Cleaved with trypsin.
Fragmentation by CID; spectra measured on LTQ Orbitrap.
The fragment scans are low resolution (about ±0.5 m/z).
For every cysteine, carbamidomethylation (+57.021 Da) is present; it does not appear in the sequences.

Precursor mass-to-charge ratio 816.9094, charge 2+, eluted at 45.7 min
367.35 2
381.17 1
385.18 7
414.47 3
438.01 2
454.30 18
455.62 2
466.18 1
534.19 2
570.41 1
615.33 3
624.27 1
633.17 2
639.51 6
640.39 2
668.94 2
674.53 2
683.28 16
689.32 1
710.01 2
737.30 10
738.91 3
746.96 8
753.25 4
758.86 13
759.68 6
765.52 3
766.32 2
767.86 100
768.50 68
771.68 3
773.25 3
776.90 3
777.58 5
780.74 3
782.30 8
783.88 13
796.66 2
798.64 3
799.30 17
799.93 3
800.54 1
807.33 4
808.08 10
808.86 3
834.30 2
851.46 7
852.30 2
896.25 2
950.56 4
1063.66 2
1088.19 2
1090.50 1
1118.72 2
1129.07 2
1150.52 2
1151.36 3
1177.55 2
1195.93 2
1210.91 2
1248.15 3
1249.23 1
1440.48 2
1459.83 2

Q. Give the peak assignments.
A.
385.18: y3
737.30: y6
851.46: y7
950.56: y8
683.28: b7
782.30: b8
454.30: y4-H3PO4
753.25: y7-H3PO4
834.30: y7-NH3
1150.52: b12-H3PO4
767.86: precursor-H3PO4^2
808.08: precursor-H2O^2

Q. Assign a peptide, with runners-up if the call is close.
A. [-17.0265]-QSGLSNLVNGKS[+79.9663]PIR
Confidence: very high

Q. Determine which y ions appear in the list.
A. y3, y6, y7 and y8.

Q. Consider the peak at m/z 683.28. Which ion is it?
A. The peak at m/z 683.28 is the ion b7, which here means the first 7 residues (QSGLSNL), charge 1+.

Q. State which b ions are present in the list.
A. b7 and b8.